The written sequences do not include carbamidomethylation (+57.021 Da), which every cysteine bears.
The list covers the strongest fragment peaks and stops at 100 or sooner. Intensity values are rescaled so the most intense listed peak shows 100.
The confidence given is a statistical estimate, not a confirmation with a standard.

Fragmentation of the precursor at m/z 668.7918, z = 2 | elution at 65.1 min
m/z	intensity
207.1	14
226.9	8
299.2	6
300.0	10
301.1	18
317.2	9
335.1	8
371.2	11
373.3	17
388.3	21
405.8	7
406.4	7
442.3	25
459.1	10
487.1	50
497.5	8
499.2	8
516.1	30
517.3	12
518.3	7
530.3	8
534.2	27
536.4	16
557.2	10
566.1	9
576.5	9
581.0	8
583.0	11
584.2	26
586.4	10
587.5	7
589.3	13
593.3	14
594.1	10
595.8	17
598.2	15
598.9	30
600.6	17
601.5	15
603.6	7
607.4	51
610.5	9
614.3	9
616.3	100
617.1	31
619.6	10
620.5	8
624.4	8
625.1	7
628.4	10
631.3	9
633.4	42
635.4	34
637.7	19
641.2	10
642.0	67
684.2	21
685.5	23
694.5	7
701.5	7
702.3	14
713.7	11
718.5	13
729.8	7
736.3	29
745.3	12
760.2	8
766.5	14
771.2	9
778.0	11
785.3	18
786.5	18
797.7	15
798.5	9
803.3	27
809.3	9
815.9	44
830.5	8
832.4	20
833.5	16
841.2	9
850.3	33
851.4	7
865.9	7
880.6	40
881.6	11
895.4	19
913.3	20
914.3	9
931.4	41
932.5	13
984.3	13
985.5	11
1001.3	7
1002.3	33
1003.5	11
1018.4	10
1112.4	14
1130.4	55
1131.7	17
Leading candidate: GAGDWNTTGAAQTS (high)
PTMs: none; Error: -0.1 ppm; Explained intensity: 31%; Bonds covered: 8 of 13; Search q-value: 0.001; Measured neutral mass: 1335.569 Da; Stretches of unproven order: G1-D4, G9-A10, T13-S14
Assigned peaks:
b12+ 1130.4
b5+ 487.1
b10+ 931.4
y7+ 635.4
y9+ 850.3
b11+ 1002.3
y8+ 736.3
y6+ 534.2
b8+ 803.3
b6-NH3+ 584.2
b7-H2O+ 684.2
b10-H2O+ 913.3
b4+ 301.1
b8-H2O+ 785.3
b12-H2O+ 1112.4
y2+ 207.1
b7+ 702.3
b11-H2O+ 984.3
b10+ isotope 932.5
b11+ isotope 1003.5
y10-H2O+ 1018.4
a5+ 459.1
y3+ 335.1
y9+ isotope 851.4

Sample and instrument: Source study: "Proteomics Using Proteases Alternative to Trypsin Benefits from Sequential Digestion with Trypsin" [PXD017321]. Species: Schizosaccharomyces pombe OY26. Sample conditions: strain: oy26; material: whole cell lysate; extract: in-gel digest with GluC. The protease used was Glu-C. Measured on LTQ Orbitrap Elite (CID). Fragment m/z values are accurate only to about 0.5.